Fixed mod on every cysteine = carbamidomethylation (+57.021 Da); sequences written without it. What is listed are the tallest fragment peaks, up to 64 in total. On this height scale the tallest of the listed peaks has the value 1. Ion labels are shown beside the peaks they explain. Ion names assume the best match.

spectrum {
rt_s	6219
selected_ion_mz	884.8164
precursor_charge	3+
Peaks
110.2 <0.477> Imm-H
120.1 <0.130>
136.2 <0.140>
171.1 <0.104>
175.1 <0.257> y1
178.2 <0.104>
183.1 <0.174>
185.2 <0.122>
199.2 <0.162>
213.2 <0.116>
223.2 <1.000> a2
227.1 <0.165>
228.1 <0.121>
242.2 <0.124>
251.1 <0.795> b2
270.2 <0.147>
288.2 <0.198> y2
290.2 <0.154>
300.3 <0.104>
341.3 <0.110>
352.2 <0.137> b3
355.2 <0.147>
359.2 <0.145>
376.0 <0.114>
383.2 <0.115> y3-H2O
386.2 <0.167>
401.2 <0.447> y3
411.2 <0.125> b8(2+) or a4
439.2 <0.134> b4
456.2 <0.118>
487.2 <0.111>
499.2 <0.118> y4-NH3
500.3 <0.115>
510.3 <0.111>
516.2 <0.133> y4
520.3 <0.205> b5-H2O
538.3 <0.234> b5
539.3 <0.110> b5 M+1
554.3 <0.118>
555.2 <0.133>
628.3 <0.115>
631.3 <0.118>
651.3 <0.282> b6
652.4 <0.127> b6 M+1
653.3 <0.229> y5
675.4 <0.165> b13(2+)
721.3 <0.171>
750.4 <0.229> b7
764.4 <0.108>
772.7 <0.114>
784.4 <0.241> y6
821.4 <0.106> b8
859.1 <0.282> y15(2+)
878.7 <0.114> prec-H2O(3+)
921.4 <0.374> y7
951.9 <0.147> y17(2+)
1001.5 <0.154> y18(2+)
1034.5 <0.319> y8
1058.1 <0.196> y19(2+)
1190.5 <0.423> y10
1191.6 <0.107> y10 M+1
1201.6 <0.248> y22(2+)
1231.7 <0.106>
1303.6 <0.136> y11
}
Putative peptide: HITSVLVADGDQLLGVLHMHDLLR 0.99
Monoisotopic mass: 2651.4217 Da | Precursor error: +2.1 ppm | Share of listed intensity explained: 68% | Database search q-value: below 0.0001 | Measured neutral mass: 2651.427 Da | Order not fixed by the main ion series: H1-I2, G10-L13, G15-V16

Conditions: The biological source of the sample is Salmonella phage SPN3US. Recorded for this sample: material: cells; medium: M9CA medium with glucose. The proteins underwent trypsin digestion. Mass spectrometer: Orbitrap Fusion Lumos. MS2 resolution: low (0.5 m/z tolerance).